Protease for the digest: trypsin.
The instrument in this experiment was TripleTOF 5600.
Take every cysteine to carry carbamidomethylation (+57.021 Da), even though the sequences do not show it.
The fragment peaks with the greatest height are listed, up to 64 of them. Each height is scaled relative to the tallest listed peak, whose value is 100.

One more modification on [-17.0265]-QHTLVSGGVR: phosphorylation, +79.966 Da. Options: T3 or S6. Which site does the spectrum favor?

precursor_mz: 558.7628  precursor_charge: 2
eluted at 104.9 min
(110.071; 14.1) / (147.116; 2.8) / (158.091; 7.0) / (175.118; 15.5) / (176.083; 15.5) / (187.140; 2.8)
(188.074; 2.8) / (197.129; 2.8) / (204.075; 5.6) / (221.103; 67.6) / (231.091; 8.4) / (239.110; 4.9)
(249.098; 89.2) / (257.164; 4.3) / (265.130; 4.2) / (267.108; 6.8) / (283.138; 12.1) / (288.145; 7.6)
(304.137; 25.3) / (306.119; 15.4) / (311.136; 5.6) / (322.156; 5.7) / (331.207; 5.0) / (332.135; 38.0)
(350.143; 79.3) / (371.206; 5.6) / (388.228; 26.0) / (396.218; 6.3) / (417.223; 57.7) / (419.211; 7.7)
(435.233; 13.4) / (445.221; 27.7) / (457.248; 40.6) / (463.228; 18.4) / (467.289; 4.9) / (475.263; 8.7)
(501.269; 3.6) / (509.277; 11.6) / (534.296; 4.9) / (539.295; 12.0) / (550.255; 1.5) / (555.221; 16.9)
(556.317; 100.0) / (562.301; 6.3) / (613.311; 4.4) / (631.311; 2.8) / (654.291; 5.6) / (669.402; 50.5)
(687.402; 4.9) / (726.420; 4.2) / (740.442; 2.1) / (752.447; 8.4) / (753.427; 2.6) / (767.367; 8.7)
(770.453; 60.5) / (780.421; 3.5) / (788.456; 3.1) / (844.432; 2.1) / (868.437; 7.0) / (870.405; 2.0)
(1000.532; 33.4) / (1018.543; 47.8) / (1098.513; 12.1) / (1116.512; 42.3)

Judged by b3 at 350.143, b4 at 463.228 and y5 at 555.221, the fit is to S6 and not to T3. Position of the modification: S6. Written out: [-17.0265]-QHTLVS[+79.9663]GGVR.

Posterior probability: 99%
Ion assignments:
110.071: imm(H)
158.091: y1-NH3
175.118: y1
221.103: a2
231.091: b2-H2O
239.110: internal HT
249.098: b2
257.164: y2-NH3
322.156: a3
331.207: y3
332.135: b3-H2O
350.143: b3
371.206: y4-NH3
388.228: y4
435.233: a4
445.221: b4-H2O
457.248: y5-H3PO4
463.228: b4
550.255: prec-NH3^2
555.221: y5
556.317: y6-H3PO4
562.301: b5
631.311: b6-H3PO4
654.291: y6
669.402: y7-H3PO4
767.367: y7
770.453: y8-H3PO4
844.432: b9-H3PO4
868.437: y8
1116.512: prec